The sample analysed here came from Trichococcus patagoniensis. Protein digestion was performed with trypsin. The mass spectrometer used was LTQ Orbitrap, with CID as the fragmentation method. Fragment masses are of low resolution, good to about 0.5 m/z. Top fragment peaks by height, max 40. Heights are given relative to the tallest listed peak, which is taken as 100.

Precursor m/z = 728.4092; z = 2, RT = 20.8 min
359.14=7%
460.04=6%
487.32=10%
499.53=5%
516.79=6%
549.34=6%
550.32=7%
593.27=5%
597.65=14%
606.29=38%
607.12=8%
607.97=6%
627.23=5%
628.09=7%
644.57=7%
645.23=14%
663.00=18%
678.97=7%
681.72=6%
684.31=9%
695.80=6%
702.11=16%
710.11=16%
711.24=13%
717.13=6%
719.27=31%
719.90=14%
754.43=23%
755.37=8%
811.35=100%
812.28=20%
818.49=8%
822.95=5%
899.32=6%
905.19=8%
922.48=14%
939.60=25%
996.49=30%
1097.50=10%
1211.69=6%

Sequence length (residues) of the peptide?
Length: 14 residues.

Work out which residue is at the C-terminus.
Arginine [R].

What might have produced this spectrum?
MLNTGKGPAVQALR
ID confidence: confident, 99%

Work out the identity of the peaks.
487.32  y4
754.43  y7
811.35  y8
939.60  y9
996.49  y10
1211.69  y12
606.29  y12^2
663.00  y13^2
460.04  b4
645.23  b6
702.11  b7
922.48  y9-NH3
627.23  b6-H2O
628.09  b6-NH3
684.31  b7-H2O
1097.50  b11 or y11
719.27  precursor-H2O^2
755.37  y7 isotope
812.28  y8 isotope

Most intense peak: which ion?
m/z 811.35 is assigned as y8, that is, the last 8 residues (GPAVQALR), charge 1+.